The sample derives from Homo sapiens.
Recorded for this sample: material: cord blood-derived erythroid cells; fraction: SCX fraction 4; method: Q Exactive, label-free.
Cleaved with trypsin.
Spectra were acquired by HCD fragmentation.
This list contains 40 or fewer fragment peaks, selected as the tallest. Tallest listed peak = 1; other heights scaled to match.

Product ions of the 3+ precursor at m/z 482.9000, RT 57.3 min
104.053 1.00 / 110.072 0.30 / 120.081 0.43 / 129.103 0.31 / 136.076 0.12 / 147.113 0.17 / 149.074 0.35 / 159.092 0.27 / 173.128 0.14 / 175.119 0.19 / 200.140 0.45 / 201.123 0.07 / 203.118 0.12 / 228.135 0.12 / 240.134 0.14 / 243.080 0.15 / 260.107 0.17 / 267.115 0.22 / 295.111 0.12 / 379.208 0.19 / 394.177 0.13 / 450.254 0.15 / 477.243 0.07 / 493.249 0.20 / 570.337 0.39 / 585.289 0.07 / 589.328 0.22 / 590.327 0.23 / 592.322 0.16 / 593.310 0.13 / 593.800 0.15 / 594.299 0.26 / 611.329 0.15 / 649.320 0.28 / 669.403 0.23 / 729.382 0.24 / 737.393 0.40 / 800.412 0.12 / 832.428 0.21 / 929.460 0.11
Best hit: MQGSLEAHVNGFR as its M+1 isotope (highly likely, 90%)
Chemical formula: C61H96N20O19S
Calculated mass: 1444.6881 Da
Explained intensity: 47%
From protein: FACT complex subunit SPT16 (SUPT16H, Q9Y5B9)
Residues the ladder does not order: M1-Q2, G3-L5, G11-F12
Fragment matches:
104.053 1.00 (immonium M) / 110.072 0.30 (immonium H) / 120.081 0.43 (immonium F) / 129.103 0.31 (n/a) / 136.076 0.12 (n/a) / 147.113 0.17 (n/a) / 149.074 0.35 (n/a) / 159.092 0.27 (n/a) / 173.128 0.14 (internal-SL-CO) / 175.119 0.19 (y_1) / 200.140 0.45 (n/a) / 201.123 0.07 (internal-SL) / 203.118 0.12 (n/a) / 228.135 0.12 (n/a) / 240.134 0.14 (n/a) / 243.080 0.15 (b_2-NH3) / 260.107 0.17 (b_2) / 267.115 0.22 (n/a) / 295.111 0.12 (n/a) / 379.208 0.19 (y_3) / 394.177 0.13 (n/a) / 450.254 0.15 (n/a) / 477.243 0.07 (n/a) / 493.249 0.20 (y_4) / 570.337 0.39 (n/a) / 585.289 0.07 (y_11-NH3++) / 589.328 0.22 (n/a) / 590.327 0.23 (n/a) / 592.322 0.16 (y_5) / 593.310 0.13 (n/a) / 593.800 0.15 (y_11++) / 594.299 0.26 (y_11++ M+1) / 611.329 0.15 (n/a) / 649.320 0.28 (y_12-NH3++) / 669.403 0.23 (n/a) / 729.382 0.24 (y_6) / 737.393 0.40 (n/a) / 800.412 0.12 (y_7) / 832.428 0.21 (n/a) / 929.460 0.11 (y_8)